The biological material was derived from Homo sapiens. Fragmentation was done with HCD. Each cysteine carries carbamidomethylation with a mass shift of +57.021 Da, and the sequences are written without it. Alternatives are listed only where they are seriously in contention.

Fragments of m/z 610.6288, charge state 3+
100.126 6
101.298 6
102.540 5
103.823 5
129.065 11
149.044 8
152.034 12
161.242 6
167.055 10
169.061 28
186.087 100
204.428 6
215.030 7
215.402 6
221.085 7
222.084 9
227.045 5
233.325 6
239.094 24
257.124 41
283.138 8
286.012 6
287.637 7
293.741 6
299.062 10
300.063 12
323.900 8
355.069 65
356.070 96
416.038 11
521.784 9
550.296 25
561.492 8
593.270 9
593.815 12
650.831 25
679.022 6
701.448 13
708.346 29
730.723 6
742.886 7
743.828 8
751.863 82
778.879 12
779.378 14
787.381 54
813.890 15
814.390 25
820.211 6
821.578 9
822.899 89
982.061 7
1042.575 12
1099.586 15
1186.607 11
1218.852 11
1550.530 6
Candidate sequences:
1. GQAASDNSGPEDAKRQAK, probability 99%
PTMs: none
Calculated mass: 1828.8664 Da
Precursor error: -1.0 ppm
Precursor neutral mass: 1828.865 Da
Order not shown by the fragments: G1-Q2, P10-K18
Assigned peaks:
100.126 6 n/a
101.298 6 n/a
102.540 5 n/a
103.823 5 n/a
129.065 11 n/a
149.044 8 n/a
152.034 12 n/a
161.242 6 n/a
167.055 10 n/a
169.061 28 b(2)-NH3
186.087 100 b(2)
204.428 6 n/a
215.030 7 n/a
215.402 6 n/a
221.085 7 n/a
222.084 9 n/a
227.045 5 n/a
233.325 6 n/a
239.094 24 n/a
257.124 41 b(3)
283.138 8 n/a
286.012 6 n/a
287.637 7 n/a
293.741 6 n/a
299.062 10 n/a
300.063 12 n/a
323.900 8 n/a
355.069 65 n/a
356.070 96 n/a
416.038 11 n/a
521.784 9 y(9)^2
550.296 25 y(10)^2
561.492 8 n/a
593.270 9 n/a
593.815 12 y(11)^2
650.831 25 y(12)^2
679.022 6 n/a
701.448 13 n/a
708.346 29 y(13)^2
730.723 6 n/a
742.886 7 n/a
743.828 8 n/a
751.863 82 y(14)^2
778.879 12 n/a
779.378 14 n/a
787.381 54 y(15)^2
813.890 15 y(16)-H2O^2
814.390 25 y(16)-NH3^2
820.211 6 n/a
821.578 9 n/a
822.899 89 y(16)^2
982.061 7 n/a
1042.575 12 n/a
1099.586 15 y(10)
1186.607 11 y(11)
1218.852 11 n/a
1550.530 6 n/a